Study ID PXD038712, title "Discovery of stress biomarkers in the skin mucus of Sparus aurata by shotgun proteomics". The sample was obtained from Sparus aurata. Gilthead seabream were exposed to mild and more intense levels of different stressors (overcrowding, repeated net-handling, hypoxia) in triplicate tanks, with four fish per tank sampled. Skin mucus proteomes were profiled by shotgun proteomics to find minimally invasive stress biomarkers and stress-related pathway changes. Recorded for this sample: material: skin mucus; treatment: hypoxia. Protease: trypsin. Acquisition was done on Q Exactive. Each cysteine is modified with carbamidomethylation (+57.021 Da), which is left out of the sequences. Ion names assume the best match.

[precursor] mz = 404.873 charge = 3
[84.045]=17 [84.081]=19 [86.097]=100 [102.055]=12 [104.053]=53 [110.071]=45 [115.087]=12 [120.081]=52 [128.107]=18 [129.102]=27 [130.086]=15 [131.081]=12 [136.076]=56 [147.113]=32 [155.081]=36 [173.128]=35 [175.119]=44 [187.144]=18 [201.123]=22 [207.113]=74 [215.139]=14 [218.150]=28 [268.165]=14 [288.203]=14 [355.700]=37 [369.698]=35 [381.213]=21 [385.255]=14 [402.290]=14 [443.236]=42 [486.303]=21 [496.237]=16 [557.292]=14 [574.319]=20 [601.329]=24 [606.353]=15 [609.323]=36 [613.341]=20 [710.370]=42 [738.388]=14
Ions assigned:
- 86.097: imm L/I
- 104.053: imm M
- 110.071: imm H
- 175.119: y1
- 369.698: y6²⁺
- 601.329: y5
- 486.303: y4
- 84.045: imm E-H2O
- 385.255: y3
- 738.388: y6
- 288.203: y2
- 102.055: imm E
Assignment: METLHDTPIR [99%]
Molecular formula: C51H85N15O17S | Theoretical neutral mass: 1211.5969 Da | Explained intensity: 34% | Measured neutral mass: 1211.597 Da | Order not shown by the fragments: M1-L4